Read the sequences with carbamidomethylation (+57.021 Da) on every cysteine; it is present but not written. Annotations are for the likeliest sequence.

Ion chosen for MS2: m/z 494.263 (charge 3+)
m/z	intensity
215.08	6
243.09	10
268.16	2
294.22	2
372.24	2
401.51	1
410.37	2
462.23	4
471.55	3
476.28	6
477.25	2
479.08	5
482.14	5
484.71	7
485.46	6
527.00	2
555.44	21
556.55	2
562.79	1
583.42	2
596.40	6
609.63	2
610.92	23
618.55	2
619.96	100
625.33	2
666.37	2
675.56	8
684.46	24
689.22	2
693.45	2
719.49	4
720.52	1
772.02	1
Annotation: 243.09 b2; 372.24 b3; 462.23 y8++; 527.00 y9++; 555.44 y10++; 610.92 y11-H2O++; 619.96 y11++; 675.56 y12-H2O++; 684.46 y12++
Best candidate: IEEGESQVHALLR
Confidence in the match: very strong
Other contenders: n/a
Mods: none | Chemical formula: C63H105N19O22 | Monoisotopic mass: 1479.7682 Da | Share of listed intensity explained: 72% | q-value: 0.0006 | Protein: MutT domain containing protein (NWMN_0431, A0A0H3KEH0) | Organism: Staphylococcus aureus | Observed mass: 1479.767 Da | Order not shown by the fragments: S6-R13

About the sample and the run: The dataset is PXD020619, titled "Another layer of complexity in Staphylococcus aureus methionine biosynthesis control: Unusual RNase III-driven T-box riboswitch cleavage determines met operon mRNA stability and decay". Sample organism: Staphylococcus aureus subsp. aureus str. Newman. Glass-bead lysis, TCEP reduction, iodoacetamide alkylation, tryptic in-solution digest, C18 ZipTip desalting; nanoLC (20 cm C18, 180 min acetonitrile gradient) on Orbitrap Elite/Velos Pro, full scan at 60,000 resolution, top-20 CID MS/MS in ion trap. Sample conditions: strain: Newman; material: cells; medium: chemically defined medium without methionine; treatment: methionine addition after methionine deprivation; dose: 10 mM methionine. Enzyme used for proteolysis: trypsin. Fragment tolerance: 0.5 m/z.